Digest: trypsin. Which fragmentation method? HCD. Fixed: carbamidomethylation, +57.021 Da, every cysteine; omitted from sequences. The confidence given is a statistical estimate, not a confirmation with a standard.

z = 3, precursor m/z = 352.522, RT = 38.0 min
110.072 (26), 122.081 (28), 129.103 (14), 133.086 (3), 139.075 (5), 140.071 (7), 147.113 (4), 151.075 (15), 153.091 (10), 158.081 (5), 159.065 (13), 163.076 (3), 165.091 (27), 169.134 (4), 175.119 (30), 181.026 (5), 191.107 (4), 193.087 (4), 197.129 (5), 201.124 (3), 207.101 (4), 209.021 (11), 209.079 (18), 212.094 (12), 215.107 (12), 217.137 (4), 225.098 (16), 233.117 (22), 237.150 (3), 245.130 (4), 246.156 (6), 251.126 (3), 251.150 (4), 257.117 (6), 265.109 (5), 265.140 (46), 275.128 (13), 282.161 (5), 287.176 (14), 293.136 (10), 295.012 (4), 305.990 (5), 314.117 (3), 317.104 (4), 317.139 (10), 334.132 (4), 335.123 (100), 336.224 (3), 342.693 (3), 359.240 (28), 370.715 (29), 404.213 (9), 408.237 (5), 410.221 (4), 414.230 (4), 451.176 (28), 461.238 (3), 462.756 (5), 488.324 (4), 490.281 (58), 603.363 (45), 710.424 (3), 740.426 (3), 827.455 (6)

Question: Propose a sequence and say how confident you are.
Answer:
* MPSHLMLAR 0.99

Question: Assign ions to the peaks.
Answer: {"y4": 490.281, "y5": 603.363, "y1": 175.119, "y6++": 370.715, "y3": 359.240, "H immonium": 110.072, "y2": 246.156, "y7": 827.455, "y8++": 462.756, "y7++": 414.230, "y6": 740.426}

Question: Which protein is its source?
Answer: Uncharacterized protein C3orf20 (C3orf20, Q8ND61), residues 318 to 326.

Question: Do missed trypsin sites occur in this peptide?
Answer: No.

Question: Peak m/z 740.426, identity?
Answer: m/z 740.426 is y6: the last 6 residues (HLMLAR), charge 1+.

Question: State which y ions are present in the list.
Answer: y1, y2, y3, y4, y5, y6, y7 and y8.